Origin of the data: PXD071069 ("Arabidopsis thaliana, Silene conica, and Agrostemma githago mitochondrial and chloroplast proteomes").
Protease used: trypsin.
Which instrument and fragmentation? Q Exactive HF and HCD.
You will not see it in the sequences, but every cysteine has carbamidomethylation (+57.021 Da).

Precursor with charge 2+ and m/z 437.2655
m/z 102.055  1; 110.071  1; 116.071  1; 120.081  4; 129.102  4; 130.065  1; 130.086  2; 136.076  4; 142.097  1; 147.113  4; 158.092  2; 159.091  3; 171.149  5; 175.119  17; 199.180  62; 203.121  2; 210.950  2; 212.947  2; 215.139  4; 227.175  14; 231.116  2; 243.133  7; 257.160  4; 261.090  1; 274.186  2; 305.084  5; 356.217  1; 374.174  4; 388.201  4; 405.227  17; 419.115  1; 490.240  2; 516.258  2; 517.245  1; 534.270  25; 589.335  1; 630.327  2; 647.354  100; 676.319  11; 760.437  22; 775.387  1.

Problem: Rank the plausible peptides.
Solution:
1. IIIEMVR (99%)

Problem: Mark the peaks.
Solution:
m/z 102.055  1 Imm-E; 110.071  1 ?; 116.071  1 ?; 120.081  4 ?; 129.102  4 ?; 130.065  1 ?; 130.086  2 ?; 136.076  4 ?; 142.097  1 ?; 147.113  4 ?; 158.092  2 y1-NH3; 159.091  3 ?; 171.149  5 ?; 175.119  17 y1; 199.180  62 a2; 203.121  2 internal-MV-CO; 210.950  2 ?; 212.947  2 ?; 215.139  4 internal-IE-CO; 227.175  14 b2; 231.116  2 internal-MV; 243.133  7 internal-IE; 257.160  4 y2-NH3; 261.090  1 internal-EM; 274.186  2 y2; 305.084  5 ?; 356.217  1 internal-IIE; 374.174  4 internal-IEM; 388.201  4 y3-NH3; 405.227  17 y3; 419.115  1 ?; 490.240  2 ?; 516.258  2 y4-H2O; 517.245  1 y4-NH3; 534.270  25 y4; 589.335  1 ?; 630.327  2 y5-NH3; 647.354  100 y5; 676.319  11 ?; 760.437  22 y6; 775.387  1 ?.

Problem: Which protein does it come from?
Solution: phosphoglucomutase (alpha-D-glucose-1,6-bisphosphate-dependent) (AT9943_LOCUS5174, A0A7G2E3S3, Arabidopsis thaliana), residues 614 to 620; number of other genes with the same peptide: 3.

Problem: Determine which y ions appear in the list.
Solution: y1, y2, y3, y4, y5 and y6.

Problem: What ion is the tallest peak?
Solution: Ion: y5. m/z: 647.354. Corresponds to the last 5 residues (IEMVR), charge 1+.